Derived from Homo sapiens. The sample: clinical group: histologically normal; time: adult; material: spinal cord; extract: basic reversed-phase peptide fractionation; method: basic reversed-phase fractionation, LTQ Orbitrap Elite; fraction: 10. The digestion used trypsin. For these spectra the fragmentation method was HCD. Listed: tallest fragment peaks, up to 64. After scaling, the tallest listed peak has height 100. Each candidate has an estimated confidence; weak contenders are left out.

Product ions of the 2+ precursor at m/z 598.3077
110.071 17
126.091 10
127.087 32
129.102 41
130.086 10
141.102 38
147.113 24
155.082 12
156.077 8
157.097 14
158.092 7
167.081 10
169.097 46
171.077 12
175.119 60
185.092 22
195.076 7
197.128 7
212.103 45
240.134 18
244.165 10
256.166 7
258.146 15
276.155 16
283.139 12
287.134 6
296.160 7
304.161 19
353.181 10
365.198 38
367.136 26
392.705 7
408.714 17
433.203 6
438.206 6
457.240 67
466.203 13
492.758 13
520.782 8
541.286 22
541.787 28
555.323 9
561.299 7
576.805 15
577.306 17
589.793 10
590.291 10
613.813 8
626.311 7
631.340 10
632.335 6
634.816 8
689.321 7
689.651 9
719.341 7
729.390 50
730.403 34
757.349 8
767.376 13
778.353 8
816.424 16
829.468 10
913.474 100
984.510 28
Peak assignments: 175.119 (y1), 304.161 (y2), 433.203 (y3), 561.299 (y4), 632.335 (y5), 729.390 (y6), 365.198 (y6++), 816.424 (y7), 408.714 (y7++), 913.474 (y8), 457.240 (y8++), 984.510 (y9), 492.758 (y9++), 541.286 (y10++), 212.103 (b2), 283.139 (b3), 158.092 (y1-NH3), 287.134 (y2-NH3), 589.793 (prec-NH3++), 141.102 (internal PA-CO), 157.097 (internal PS-CO), 167.081 (internal PS-H2O), 169.097 (internal PA), 185.092 (internal PS), 240.134 (internal KE-H2O), 258.146 (internal KE), 353.181 (internal PAPS), 541.787 (y10++ isotope), 590.291 (prec-NH3++ isotope)
Putative peptide: [Carbamyl]-APAPSPAKEER
Conf.: high, 99%
PTMs: carbamylation on the N-terminus
Share of listed intensity explained: 62%
Protein: Paralemmin-1 (PALM, O75781)
Protein's organism: Homo sapiens
Measured neutral mass: 1194.601 Da